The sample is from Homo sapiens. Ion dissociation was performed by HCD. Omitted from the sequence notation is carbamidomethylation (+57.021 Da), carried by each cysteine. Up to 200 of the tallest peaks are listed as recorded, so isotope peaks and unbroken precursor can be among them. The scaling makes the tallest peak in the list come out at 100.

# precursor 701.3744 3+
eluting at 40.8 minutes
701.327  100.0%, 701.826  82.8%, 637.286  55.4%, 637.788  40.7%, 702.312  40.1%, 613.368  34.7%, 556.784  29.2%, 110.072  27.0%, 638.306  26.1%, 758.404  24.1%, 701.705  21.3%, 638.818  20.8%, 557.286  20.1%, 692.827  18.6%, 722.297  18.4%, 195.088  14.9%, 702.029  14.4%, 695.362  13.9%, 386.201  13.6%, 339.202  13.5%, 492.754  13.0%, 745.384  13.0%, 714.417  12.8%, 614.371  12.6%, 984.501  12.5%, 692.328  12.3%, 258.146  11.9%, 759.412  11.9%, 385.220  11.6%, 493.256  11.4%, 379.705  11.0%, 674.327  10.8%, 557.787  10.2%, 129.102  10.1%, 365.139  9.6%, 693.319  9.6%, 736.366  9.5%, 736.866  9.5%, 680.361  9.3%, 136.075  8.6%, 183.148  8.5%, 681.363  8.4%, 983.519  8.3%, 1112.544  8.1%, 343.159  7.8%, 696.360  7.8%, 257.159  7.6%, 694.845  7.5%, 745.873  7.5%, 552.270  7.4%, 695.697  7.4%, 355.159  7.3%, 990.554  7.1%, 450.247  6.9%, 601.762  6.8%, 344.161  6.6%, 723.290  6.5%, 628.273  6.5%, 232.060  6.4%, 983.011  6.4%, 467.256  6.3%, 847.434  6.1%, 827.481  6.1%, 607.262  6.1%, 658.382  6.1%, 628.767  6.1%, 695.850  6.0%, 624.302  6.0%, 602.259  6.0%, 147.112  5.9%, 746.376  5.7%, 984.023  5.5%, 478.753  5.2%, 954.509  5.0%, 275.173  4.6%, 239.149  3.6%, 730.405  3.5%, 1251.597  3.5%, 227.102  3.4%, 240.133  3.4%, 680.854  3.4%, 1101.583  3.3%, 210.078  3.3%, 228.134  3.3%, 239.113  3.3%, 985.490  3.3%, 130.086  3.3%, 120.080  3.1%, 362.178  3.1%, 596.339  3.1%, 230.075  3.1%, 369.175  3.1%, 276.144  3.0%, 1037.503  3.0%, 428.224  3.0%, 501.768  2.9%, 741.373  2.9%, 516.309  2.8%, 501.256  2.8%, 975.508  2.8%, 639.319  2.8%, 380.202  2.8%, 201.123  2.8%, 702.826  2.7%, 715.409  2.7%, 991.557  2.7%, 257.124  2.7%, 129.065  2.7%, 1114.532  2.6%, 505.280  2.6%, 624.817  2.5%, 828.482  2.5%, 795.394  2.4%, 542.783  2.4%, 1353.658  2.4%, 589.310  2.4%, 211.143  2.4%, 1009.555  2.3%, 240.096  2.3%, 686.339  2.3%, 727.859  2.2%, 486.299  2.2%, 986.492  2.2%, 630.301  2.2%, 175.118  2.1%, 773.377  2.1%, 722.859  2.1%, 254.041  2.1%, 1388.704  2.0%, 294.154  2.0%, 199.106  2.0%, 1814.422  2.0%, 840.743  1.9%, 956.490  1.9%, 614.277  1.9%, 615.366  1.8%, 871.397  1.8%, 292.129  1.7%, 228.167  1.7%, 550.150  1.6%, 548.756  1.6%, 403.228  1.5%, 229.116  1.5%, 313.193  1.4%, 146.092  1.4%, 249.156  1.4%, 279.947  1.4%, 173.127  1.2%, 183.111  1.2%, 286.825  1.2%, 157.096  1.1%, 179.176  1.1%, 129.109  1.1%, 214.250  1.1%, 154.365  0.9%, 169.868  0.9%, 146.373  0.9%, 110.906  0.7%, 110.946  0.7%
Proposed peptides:
1) HGVRPPNPEQYLTPLQQK, firm
Modified residues: none; Formula: C94H148N28O27; Calculated monoisotopic mass: 2101.1069 Da; Precursor mass error: -2.6 ppm; Protein: Syntabulin (SYBU, Q9NX95); Species: Homo sapiens; Neutral mass: 2101.101 Da; Stretches of unproven order: R4-N7
Marked peaks: 147.112 y1, 275.173 y2, 403.228 y3, 516.309 y4, 613.368 y5, 714.417 y6, 827.481 y7, 990.554 y8, 954.509 y16(2+), 983.011 y17(2+), 195.088 b2, 294.154 b3, 758.404 b7, 379.705 b7(2+), 428.224 b8(2+), 984.501 b9, 492.754 b9(2+), 1112.544 b10, 556.784 b10(2+), 638.306 b11(2+), 1388.704 b12, 694.845 b12(2+), 745.384 b13(2+), 129.102 y1-H2O, 130.086 y1-NH3, 257.159 y2-H2O, 258.146 y2-NH3, 385.220 y3-H2O, 386.201 y3-NH3, 596.339 y5-NH3, 1101.583 y9-NH3, 276.144 b3-H2O, 741.373 b7-NH3, 686.339 b12-NH3(2+), 736.366 b13-H2O(2+), 730.405 a7, 695.362 p-H2O(3+), 157.096 internal-GV, 183.148 internal-PL-CO, 199.106 internal-TP, 211.143 internal-PL, 227.102 internal-PE, 257.124 internal-QQ, 292.129 internal-QY, 339.202 internal-PLQ, 355.159 internal-PEQ, 110.072 immonium H, 136.075 immonium Y, 493.256 b9(2+)+i, 557.286 b10(2+)+i, 557.787 b10(2+)+2i, 614.371 y5+i, 695.697 p-H2O(3+)+i, 736.866 b13-H2O(2+)+i, 759.412 b7+i, 828.482 y7+i, 983.519 y17(2+)+i, 984.023 y17(2+)+2i, 991.557 y8+i